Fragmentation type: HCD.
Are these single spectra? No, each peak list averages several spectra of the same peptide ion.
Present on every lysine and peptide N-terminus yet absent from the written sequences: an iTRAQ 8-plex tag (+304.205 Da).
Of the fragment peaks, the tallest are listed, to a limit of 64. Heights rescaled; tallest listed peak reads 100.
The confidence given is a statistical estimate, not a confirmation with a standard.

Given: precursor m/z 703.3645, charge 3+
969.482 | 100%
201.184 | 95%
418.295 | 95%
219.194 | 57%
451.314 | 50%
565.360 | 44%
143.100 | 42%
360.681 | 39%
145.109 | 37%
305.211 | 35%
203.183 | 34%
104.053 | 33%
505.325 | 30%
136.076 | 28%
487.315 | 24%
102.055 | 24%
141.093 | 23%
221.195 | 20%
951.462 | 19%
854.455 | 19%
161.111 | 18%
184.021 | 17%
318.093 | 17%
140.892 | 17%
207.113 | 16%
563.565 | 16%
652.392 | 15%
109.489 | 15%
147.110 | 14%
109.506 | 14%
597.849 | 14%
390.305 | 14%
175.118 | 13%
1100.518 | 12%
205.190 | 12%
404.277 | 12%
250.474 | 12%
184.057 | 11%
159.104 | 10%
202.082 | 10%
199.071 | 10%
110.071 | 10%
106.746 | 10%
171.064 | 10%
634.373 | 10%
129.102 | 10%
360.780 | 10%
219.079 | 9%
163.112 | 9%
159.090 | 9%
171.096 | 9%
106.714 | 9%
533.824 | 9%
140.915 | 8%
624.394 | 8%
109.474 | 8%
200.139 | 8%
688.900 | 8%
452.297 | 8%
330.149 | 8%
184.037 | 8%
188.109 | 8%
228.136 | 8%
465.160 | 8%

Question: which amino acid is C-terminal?
Lysine, i.e. K.

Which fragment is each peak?
451.314 -> y1, 565.360 -> y2, 418.295 -> b1, 505.325 -> b2, 652.392 -> b3, 854.455 -> b5, 969.482 -> b6, 1100.518 -> b7, 487.315 -> b2-H2O, 634.373 -> b3-H2O, 951.462 -> b6-H2O, 390.305 -> a1, 624.394 -> a3, 318.093 -> SDD internal, 465.160 -> FSDD internal, 102.055 -> E immonium, 104.053 -> M immonium, 305.211 -> cleaved tag

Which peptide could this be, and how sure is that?
LSFSDDMESNLNK - confident, 99%

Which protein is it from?
Plastidial pyruvate kinase 1, chloroplastic (PKP1, Q9LIK0), residues 551 to 563.

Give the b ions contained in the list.
b1, b2, b3, b5, b6 and b7.